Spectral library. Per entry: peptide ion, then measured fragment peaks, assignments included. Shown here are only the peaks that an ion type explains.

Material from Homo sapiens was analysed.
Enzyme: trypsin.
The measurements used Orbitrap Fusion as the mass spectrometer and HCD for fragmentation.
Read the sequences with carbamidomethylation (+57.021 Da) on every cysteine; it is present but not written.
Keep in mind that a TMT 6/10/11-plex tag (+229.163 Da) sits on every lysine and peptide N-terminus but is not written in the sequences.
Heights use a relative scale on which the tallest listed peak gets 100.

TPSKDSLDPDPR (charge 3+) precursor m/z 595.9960
272.1711 100 "y(2)"
175.1186 34 "y(1)"
230.1698 31 "intact tag"
651.8680 20 "b(8)(2+)"
331.2166 9 "b(1)"
757.9075 8 "b(10)(2+)"
494.2966 8 "b(5)(2+)"
255.1443 7 "y(2)-NH3"
303.2220 7 "a(1)"
158.0926 4 "y(1)-NH3"
537.8114 4 "b(6)(2+)"
254.1608 3 "y(2)-H2O"
594.3524 2 "b(7)(2+)"
Confidence: secure, 99%

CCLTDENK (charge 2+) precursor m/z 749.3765
230.1700 100 "intact tag"
879.3891 34 "b(5)"
619.3598 23 "y(3)"
390.2005 21 "b(1)"
550.2304 20 "b(2)"
376.2751 18 "y(1)"
362.2056 17 "a(1)"
490.3191 15 "y(2)"
835.4367 14 "y(5)"
635.3188 13 "a(3)"
663.3160 12 "b(3)"
1008.4337 12 "b(6)"
1108.5468 10 "y(7)"
522.2362 10 "a(2)"
1122.4666 10 "b(7)"
734.3895 10 "y(4)"
740.8615 8 "prec-NH3(2+)"
764.3643 8 "b(4)"
948.5214 7 "y(6)"
601.3477 5 "y(3)-H2O"
740.3762 3 "prec-H2O(2+)"
Confidence: secure, 99%